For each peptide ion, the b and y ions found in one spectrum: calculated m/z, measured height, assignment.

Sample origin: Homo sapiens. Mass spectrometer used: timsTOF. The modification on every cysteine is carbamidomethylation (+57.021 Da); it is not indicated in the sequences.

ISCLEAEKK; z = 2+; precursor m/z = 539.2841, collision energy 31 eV
BEGIN PEAKS
	275.21:352 y2
	361.15:545 b3
	475.29:243 y4
	604.33:412 y5
	674.32:256 b6
	717.41:1000 y6
	877.44:256 y7
	964.48:840 y8
END PEAKS

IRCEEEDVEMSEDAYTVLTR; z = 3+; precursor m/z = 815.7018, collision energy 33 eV
BEGIN PEAKS
	270.19:274 b2
	276.17:181 y2
	389.25:337 y3
	466.69:218 b7(2+)
	488.32:378 y4
	516.23:210 b8(2+)
	534.27:125 y9(2+)
	559.27:81 b4
	577.79:270 y10(2+)
	580.75:247 b9(2+)
	589.37:1000 y5
	643.31:175 y11(2+)
	646.27:185 b10(2+)
	688.31:162 b5
	689.78:281 b11(2+)
	707.83:330 y12(2+)
	752.43:376 y6
	754.31:218 b12(2+)
	811.82:235 b13(2+)
	817.35:92 b6
	823.47:314 y7
	847.34:96 b14(2+)
	879.40:168 y15(2+)
	928.87:123 b15(2+)
	932.38:337 b7
	938.49:293 y8
	979.39:183 b16(2+)
	1028.93:131 b17(2+)
	1031.45:189 b8
	1067.54:162 y9
	1085.47:75 b18(2+)
	1135.99:112 b19(2+)
	1154.57:187 y10
	1160.49:306 b9
	1285.61:71 y11
	1291.53:75 b10
	1378.56:81 b11
	1414.65:64 y12
	1622.63:112 b13
	1628.75:102 y14
END PEAKS

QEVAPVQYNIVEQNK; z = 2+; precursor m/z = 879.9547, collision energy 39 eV
BEGIN PEAKS
	258.11:684 b2
	261.16:939 y2
	357.18:877 b3
	389.21:806 y3
	428.21:755 b4
	518.26:877 y4
	525.27:561 b5
	617.33:612 y5
	624.34:1000 b6
	752.39:551 b7
	844.45:684 y7
	915.46:337 b8
	1007.52:347 y8
	1135.57:918 y9
	1142.58:357 b10
	1331.70:275 y11
	1402.73:449 y12
END PEAKS

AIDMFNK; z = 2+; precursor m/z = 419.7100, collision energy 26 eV
BEGIN PEAKS
	261.16:676 y2
	300.16:566 b3
	408.22:537 y3
	539.26:963 y4
	654.29:1000 y5
	767.38:588 y6
END PEAKS

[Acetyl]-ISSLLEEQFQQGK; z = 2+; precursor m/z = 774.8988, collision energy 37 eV
BEGIN PEAKS
	330.17:293 b3
	332.19:347 y3
	443.25:1000 b4
	460.25:196 y4
	556.33:338 b5
	607.32:350 y5
	685.38:735 b6
	735.38:278 y6
	814.42:167 b7
	864.42:110 y7
	942.48:173 b8
	993.46:417 y8
	1089.55:224 b9
	1106.55:363 y9
	1217.60:91 b10
	1219.63:385 y10
	1306.66:117 y11
	1393.70:180 y12
END PEAKS

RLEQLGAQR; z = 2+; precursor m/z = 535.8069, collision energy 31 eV
BEGIN PEAKS
	374.21:96 y3
	399.24:75 b3
	527.29:1000 b4
	544.32:54 y5
	640.38:134 b5
	672.38:188 y6
	697.40:222 b6
	768.44:61 b7
	801.42:96 y7
	896.49:247 b8
	914.51:210 y8
END PEAKS

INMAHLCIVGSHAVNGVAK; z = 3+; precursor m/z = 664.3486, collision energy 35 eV
BEGIN PEAKS
	218.15:219 y2
	228.13:438 b2
	317.22:245 y3
	359.17:370 b3
	374.24:181 y4
	398.23:800 y8(2+)
	420.70:294 b7(2+)
	430.21:438 b4
	441.74:660 y9(2+)
	470.25:743 y10(2+)
	477.24:306 b8(2+)
	488.28:158 y5
	519.79:419 y11(2+)
	567.27:332 b5
	576.33:392 y12(2+)
	587.35:664 y6
	656.35:306 y13(2+)
	658.39:1000 y7
	667.33:506 b12(2+)
	680.35:441 b6
	702.85:419 b13(2+)
	712.89:358 y14(2+)
	752.38:392 b14(2+)
	781.42:464 y15(2+)
	795.45:226 y8
	809.40:607 b15(2+)
	816.94:268 y16(2+)
	837.91:283 b16(2+)
	840.39:721 b7
	882.46:340 y17(2+)
	882.48:249 y9
	887.45:283 b17(2+)
	922.97:219 b18(2+)
	939.48:600 y18(2+)
	939.50:758 y10
	953.47:427 b8
	1038.57:147 y11
	1052.54:340 b9
	1109.56:441 b10
	1151.65:264 y12
	1196.59:600 b11
	1311.68:298 y13
	1333.65:200 b12
	1424.77:275 y14
END PEAKS

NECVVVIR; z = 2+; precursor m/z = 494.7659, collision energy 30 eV
BEGIN PEAKS
	244.09:72 b2
	288.20:107 y2
	387.27:461 y3
	404.12:354 b3
	486.34:687 y4
	503.19:41 b4
	585.41:622 y5
	602.26:58 b5
	701.33:38 b6
	745.44:1000 y6
	874.48:54 y7
END PEAKS

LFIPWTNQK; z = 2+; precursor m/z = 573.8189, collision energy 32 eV
BEGIN PEAKS
	261.16:205 b2
	374.24:138 b3
	389.21:224 y3
	490.26:730 y4
	657.38:124 b5
	676.34:406 y5
	773.39:1000 y6
	872.47:148 b7
	886.48:243 y7
	1033.55:169 y8
END PEAKS

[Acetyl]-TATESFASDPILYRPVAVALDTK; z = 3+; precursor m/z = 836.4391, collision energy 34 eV
BEGIN PEAKS
	248.16:283 y2
	316.15:261 b3
	445.19:273 b4
	532.22:344 b5
	535.32:295 y10(2+)
	673.40:231 y12(2+)
	679.29:264 b6
	750.33:483 b7
	778.46:204 y14(2+)
	835.98:556 y15(2+)
	837.36:216 b8
	846.42:240 b15(2+)
	879.49:535 y16(2+)
	913.54:115 y9
	915.01:678 y17(2+)
	952.39:195 b9
	981.00:234 b18(2+)
	988.55:280 y18(2+)
	1032.06:1000 y19(2+)
	1096.58:170 y20(2+)
	1147.11:483 y21(2+)
	1345.78:155 y12
END PEAKS

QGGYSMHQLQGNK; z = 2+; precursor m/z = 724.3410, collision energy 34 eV
BEGIN PEAKS
	243.11:667 b3
	406.17:1000 b4
	624.24:293 b6
	687.38:659 y6
	761.30:439 b7
	824.44:309 y7
	889.36:537 b8
	955.48:642 y8
	1042.51:463 y9
	1187.53:317 b11
END PEAKS

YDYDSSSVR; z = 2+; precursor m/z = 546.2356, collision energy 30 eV
BEGIN PEAKS
	279.10:170 b2
	442.16:146 b3
	448.25:147 y4
	535.28:344 y5
	557.19:123 b4
	650.31:858 y6
	813.37:1000 y7
	928.40:491 y8
END PEAKS

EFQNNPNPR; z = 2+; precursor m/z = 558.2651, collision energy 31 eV
BEGIN PEAKS
	272.17:300 y2
	277.12:210 b2
	386.21:364 y3
	405.18:233 b3
	483.27:1000 y4
	519.22:328 b4
	597.31:496 y5
	633.26:129 b5
	711.35:415 y6
	839.41:308 y7
	941.41:302 b8
	986.48:129 y8
END PEAKS